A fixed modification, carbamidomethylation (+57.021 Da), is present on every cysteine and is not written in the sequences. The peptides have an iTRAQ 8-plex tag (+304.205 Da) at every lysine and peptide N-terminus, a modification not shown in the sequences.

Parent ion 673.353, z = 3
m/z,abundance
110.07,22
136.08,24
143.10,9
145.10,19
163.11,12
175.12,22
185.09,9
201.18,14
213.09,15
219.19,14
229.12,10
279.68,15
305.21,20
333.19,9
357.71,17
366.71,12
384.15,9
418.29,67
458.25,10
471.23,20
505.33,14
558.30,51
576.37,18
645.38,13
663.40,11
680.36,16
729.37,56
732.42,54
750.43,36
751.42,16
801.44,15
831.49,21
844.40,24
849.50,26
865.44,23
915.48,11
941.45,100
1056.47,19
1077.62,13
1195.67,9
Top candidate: ISASSVLDPDGNPQSAR
Match confidence: confident, 99%
Other candidates: none
Modifications: only the fixed ones
Chemical formula: C77[13C]7H140N25[15N]O31
Bonds covered: 13 of 16
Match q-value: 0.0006
Protein: Putative hemocytin (C7M84_019118, A0A3R7P7D5)
Position in protein: 380-396
Species: Penaeus vannamei
Fragment annotation: {"941.45": "y(9)", "418.29": "b(1)", "729.37": "y(7)", "732.42": "b(5)-H2O", "558.30": "y(5)", "750.43": "b(5)", "849.50": "b(6)", "844.40": "y(8)", "175.12": "y(1)", "831.49": "b(6)-H2O", "471.23": "y(9)²⁺", "1056.47": "y(10)", "576.37": "b(3)", "213.09": "DP internal", "505.33": "b(2)", "1077.62": "b(8)", "645.38": "b(4)-H2O", "663.40": "b(4)", "229.12": "LD internal", "185.09": "DP-CO internal", "333.19": "y(3)", "384.15": "PDGN internal"}

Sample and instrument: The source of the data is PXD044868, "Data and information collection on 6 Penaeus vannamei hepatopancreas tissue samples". The sample was obtained from Penaeus vannamei. Experimental condition: material: hepatopancreas; treatment: white spot syndrome virus infection; time: 12 h post infection. Proteolysis: trypsin. Instrument | Q Exactive HF.